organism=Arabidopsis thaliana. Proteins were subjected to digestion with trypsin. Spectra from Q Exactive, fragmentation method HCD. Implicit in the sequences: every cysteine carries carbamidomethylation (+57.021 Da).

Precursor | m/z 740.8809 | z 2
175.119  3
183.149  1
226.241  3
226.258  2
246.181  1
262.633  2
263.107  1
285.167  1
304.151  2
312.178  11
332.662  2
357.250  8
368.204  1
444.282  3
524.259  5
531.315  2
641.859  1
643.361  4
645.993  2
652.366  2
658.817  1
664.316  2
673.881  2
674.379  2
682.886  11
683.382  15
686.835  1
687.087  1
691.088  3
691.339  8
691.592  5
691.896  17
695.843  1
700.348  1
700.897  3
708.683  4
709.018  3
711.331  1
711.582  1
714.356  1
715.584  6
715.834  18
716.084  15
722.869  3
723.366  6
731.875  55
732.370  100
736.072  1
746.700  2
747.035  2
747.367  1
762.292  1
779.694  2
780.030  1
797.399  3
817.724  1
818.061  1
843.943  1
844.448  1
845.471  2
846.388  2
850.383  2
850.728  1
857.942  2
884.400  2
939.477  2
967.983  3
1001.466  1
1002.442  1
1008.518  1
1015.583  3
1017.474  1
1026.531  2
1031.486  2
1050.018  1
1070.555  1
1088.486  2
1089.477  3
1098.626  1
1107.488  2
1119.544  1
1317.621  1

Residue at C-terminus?
The residue is lysine (K).

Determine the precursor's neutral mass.
1479.747 Da, i.e. (m/z − 1.00728) × 2.

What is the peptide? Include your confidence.
QRT[Phospho]GLSNLSSPLK
Confidence in the match: near certain

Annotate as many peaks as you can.
285.167 b2, 357.250 y3, 368.204 b3-H3PO4, 444.282 y4, 531.315 y5, 658.817 b12-H2O++, 691.896 precursor-H3PO4++, 731.875 precursor-H2O++, 732.370 precursor-NH3++, 845.471 y8, 1015.583 y10, 1026.531 b10-H3PO4, 1098.626 y11-H3PO4, 1107.488 b10-NH3, 1317.621 b12-NH3

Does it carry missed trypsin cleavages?
n = 1; after R2.

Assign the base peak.
m/z 732.370 = precursor-NH3++; the whole peptide after loss of ammonia.

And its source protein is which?
Probable serine/threonine protein phosphatase 2A regulatory subunit B''delta (B''DELTA, Q9SLI8), residues 103 to 115; it is shared, with other genes numbering 1.